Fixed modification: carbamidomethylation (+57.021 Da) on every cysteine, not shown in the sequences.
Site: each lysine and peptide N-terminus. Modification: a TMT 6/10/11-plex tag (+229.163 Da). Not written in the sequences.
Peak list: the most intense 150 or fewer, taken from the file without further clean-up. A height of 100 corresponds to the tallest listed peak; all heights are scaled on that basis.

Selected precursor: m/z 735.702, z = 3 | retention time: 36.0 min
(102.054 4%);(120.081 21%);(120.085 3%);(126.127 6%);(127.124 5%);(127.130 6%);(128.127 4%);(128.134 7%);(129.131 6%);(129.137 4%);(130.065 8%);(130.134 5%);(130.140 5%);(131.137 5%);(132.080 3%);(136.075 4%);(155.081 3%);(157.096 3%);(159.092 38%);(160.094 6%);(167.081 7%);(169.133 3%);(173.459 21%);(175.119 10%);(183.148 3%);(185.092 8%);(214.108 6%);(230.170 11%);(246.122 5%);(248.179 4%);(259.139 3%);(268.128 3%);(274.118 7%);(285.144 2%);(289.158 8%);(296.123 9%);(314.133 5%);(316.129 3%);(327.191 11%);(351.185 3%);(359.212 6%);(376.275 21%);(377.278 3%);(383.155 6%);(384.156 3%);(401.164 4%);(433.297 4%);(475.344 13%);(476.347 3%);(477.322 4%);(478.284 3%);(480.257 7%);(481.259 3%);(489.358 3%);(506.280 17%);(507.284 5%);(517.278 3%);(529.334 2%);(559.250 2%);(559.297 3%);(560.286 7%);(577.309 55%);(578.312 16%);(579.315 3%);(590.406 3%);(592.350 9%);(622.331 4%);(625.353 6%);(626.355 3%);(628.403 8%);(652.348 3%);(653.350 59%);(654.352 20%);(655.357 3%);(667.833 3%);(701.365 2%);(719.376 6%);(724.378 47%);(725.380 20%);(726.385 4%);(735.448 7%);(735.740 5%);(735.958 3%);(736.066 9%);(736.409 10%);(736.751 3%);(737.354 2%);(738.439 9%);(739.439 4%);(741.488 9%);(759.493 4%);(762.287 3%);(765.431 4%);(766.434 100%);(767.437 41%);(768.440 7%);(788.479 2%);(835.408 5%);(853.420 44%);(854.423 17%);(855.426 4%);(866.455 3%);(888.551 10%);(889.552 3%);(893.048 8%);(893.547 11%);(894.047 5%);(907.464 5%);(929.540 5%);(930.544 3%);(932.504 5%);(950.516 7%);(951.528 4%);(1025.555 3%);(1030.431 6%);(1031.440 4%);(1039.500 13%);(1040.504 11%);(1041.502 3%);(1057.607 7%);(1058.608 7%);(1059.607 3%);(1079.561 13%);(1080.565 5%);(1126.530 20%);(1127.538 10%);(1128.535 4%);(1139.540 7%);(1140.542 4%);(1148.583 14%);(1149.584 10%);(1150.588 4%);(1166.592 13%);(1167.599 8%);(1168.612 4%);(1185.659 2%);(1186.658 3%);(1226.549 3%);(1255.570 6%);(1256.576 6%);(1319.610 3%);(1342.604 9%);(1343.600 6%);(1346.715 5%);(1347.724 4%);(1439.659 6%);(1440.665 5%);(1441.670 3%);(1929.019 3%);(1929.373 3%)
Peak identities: 175.119 y1 +R, 480.257 y4 +GFT, 577.309 y5 +P, 289.158 y5++, 724.378 y6 +F, 853.420 y7 +E, 1039.500 y8 +W, 1126.530 y9 +S, 1255.570 y10 +E, 1342.604 y11 +S, 1439.659 y12 +P, 359.212 b1 +E, 506.280 b2 +F, 653.350 b3 +F, 766.434 b4 +L, 950.516 b6 +PS, 1079.561 b7 +E, 1166.592 b8 +S, 259.139 y2-NH3, 559.297 y5-H2O, 560.286 y5-NH3, 835.408 y7-H2O, 932.504 b6-H2O, 1148.583 b8-H2O, 478.284 a2, 625.353 a3, 738.439 a4, 155.081 int. PG, 157.096 int. PS-CO, 167.081 int. PS-H2O, 185.092 int. PS, 246.122 int. SW-CO, 274.118 int. SW, 296.123 int. PSE-H2O, 314.133 int. PSE, 316.129 int. WE, 401.164 int. PSES, 102.054 immonium E, 120.081 immonium F, 159.092 immonium W, 230.170 whole tag, 126.127 reporter, 127.124 reporter, 127.130 reporter, 128.127 reporter, 128.134 reporter, 129.131 reporter, 129.137 reporter, 130.134 reporter, 130.140 reporter, 131.137 reporter, 160.094 immonium W isotope, 481.259 y4 isotope, 507.284 b2 isotope, 578.312 y5 isotope, 579.315 y5 2nd isotope, 626.355 a3 isotope, 654.352 b3 isotope, 655.357 b3 2nd isotope, 725.380 y6 isotope, 726.385 y6 2nd isotope, 739.439 a4 isotope, 767.437 b4 isotope, 768.440 b4 2nd isotope, 854.423 y7 isotope, 855.426 y7 2nd isotope, 951.528 b6 isotope, 1040.504 y8 isotope, 1041.502 y8 2nd isotope, 1080.565 b7 isotope, 1127.538 y9 isotope, 1128.535 y9 2nd isotope, 1149.584 b8-H2O isotope, 1150.588 b8-H2O 2nd isotope, 1167.599 b8 isotope, 1168.612 b8 2nd isotope, 1256.576 y10 isotope, 1343.600 y11 isotope, 1440.665 y12 isotope, 1441.670 y12 2nd isotope
Possible peptides:
* EFFLPSESWEFPGFTR, probability 99%
Formula: C104[13C]4H146N21[15N]O28 | Calculated mass: 2204.0781 Da | Share of listed intensity explained: 72% | Backbone bonds with an ion: 13 of 15 | Species: Homo sapiens | Neutral mass: 2204.084 Da

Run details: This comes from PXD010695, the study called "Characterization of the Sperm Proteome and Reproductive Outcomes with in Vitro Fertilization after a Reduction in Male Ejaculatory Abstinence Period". The origin of the sample is Homo sapiens. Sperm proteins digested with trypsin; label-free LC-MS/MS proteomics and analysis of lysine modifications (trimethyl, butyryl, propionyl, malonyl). Conditions of this sample: material: sperm from semen; clinical group: normal. Digestion was done with trypsin. Mass spectrometer: Orbitrap Fusion. Fragmentation method: HCD.